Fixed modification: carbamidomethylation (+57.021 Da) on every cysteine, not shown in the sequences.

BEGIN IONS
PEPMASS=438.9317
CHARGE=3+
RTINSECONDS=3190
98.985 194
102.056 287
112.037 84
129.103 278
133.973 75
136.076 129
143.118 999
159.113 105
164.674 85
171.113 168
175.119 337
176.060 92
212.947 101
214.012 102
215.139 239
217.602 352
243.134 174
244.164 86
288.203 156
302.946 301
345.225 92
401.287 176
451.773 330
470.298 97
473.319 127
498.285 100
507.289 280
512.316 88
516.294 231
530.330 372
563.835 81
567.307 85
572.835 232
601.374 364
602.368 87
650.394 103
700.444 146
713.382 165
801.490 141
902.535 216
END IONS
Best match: GLLETTVQKVAR
ID confidence: 0.99
Close rivals: none
Precursor error: +5.0 ppm
Share of listed intensity explained: 57%
Bonds covered: 9 of 11
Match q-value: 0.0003
Species: Homo sapiens
Measured neutral mass: 1313.773 Da
Fragment assignments:
m/z 102.056: Imm-E
m/z 143.118: a(2)
m/z 171.113: b(2)
m/z 175.119: y(1)
m/z 215.139: int(LE-CO)
m/z 243.134: int(LE)
m/z 345.225: y(3)
m/z 451.773: y(8)++
m/z 473.319: y(4)
m/z 507.289: y(9)-H2O++
m/z 516.294: y(9)++
m/z 563.835: y(10)-H2O++
m/z 572.835: y(10)++
m/z 601.374: y(5)
m/z 700.444: y(6)
m/z 801.490: y(7)
m/z 902.535: y(8)

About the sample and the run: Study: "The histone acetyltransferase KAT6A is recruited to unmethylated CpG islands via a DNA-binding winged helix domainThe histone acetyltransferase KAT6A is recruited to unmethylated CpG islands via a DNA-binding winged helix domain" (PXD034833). Sample from Homo sapiens. Sample details: strain: HEK293; material: cells; extract: FLAG immunoprecipitation. The proteins were cleaved with trypsin. Peptides were fragmented with HCD and the spectra were recorded on Q Exactive HF.